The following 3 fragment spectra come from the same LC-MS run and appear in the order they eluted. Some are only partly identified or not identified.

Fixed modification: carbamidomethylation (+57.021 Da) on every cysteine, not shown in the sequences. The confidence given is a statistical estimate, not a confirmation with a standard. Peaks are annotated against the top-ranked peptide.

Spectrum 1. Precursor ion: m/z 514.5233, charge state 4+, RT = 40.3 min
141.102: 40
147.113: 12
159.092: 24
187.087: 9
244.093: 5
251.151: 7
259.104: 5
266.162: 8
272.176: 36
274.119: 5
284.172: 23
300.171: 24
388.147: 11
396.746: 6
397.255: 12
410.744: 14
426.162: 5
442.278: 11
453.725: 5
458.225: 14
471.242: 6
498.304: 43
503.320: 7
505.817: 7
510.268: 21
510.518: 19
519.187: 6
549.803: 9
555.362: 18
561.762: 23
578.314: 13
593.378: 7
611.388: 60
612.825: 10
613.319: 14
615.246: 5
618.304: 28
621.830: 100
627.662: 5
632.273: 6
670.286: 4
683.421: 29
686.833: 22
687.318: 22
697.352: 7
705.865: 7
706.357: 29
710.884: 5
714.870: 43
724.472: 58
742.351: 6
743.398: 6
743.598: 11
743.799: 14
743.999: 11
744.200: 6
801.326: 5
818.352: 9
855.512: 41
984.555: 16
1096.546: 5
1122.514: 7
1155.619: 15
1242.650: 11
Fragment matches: y1 (147.113), y6²⁺ (453.725), y8 (1122.514), y8²⁺ (561.762), y9²⁺ (618.304), y10²⁺ (686.833), y10³⁺ (458.225), b4 (442.278), b5 (555.362), b6 (683.421), b7²⁺ (410.744), y11-NH3²⁺ (742.351), parent-NH3⁴⁺ (510.268), immonium W (159.092), parent-NH3⁴⁺ 13C (510.518)
Likeliest peptide: ARTILQHLSEAWRCWK, 90%
Chemical formula: C92H143N29O23S
Calculated monoisotopic mass: 2054.0632 Da
Bonds covered: 7 of 15
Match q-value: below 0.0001
Residues whose order the peaks leave open: A1-I4, S9-E10, A11-W15

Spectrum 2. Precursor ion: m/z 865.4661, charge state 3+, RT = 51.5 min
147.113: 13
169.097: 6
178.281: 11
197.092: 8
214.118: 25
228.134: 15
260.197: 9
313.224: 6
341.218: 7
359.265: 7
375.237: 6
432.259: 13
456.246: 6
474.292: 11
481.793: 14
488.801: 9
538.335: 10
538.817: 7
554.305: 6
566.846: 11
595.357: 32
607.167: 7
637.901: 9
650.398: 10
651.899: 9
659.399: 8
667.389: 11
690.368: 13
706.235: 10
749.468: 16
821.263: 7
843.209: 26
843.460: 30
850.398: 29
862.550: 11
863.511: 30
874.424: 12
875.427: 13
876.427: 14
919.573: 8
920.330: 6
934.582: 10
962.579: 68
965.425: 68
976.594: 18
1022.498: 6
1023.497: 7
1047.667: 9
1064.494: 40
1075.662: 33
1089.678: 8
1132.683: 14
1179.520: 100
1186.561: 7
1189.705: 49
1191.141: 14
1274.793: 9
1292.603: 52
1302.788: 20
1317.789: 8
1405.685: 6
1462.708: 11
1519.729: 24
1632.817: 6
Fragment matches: y1 (147.113), y2 (260.197), y3 (359.265), y4 (474.292), y6 (690.368), y7 (850.398), y8 (965.425), y9 (1064.494), y10 (1179.520), y11 (1292.603), y12 (1405.685), y13 (1462.708), y14 (1519.729), y15 (1632.817), y22²⁺ (1191.141), b2 (214.118), b5 (554.305), b6 (667.389), b8 (863.511), b8²⁺ (432.259), b9 (962.579), b9²⁺ (481.793), b10 (1075.662), b10²⁺ (538.335), b11 (1132.683), b11²⁺ (566.846), b12 (1189.705), b12²⁺ (595.357), b13 (1302.788), b13²⁺ (651.899), b2-NH3 (197.092), a9 (934.582), a10 (1047.667), a13 (1274.793), IGG internal (228.134), IGGL internal (341.218), PSRLPV internal (650.398)
Likeliest peptide: VNPSRLPVVIGGLLDVDCSEDVIK, 99%
Chemical formula: C113H192N30O37S
Calculated monoisotopic mass: 2593.3785 Da
Bonds covered: 18 of 23
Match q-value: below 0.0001
Residues whose order the peaks leave open: V1-N2, P3-R5, P7-V8, S19-E20

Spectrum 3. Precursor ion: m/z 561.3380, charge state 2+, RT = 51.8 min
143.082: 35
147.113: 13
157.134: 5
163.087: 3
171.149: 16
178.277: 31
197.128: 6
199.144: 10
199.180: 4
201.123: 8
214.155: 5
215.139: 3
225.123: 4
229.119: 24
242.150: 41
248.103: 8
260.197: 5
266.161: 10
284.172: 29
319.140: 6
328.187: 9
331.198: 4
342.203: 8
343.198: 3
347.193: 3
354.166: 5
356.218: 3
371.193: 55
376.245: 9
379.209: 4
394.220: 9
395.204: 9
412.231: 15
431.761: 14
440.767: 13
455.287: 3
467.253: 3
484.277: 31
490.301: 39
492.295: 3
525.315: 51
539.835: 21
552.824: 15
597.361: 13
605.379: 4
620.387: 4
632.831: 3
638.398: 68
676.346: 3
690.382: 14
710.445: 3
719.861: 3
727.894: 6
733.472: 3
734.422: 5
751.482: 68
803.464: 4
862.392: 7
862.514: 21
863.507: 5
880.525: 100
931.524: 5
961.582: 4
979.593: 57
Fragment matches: no assignments
Likeliest peptide: not identified

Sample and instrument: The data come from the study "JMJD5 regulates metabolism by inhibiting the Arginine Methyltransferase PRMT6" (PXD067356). Species in the dataset: Homo sapiens and Mus musculus. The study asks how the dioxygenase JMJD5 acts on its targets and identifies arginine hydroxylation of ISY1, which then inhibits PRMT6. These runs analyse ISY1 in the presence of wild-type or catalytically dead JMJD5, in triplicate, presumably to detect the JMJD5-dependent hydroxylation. Sample details: genotype: JMJD5 catalytically dead mutant. Enzymatic digestion was performed using trypsin. Measured on Orbitrap Fusion Lumos (HCD).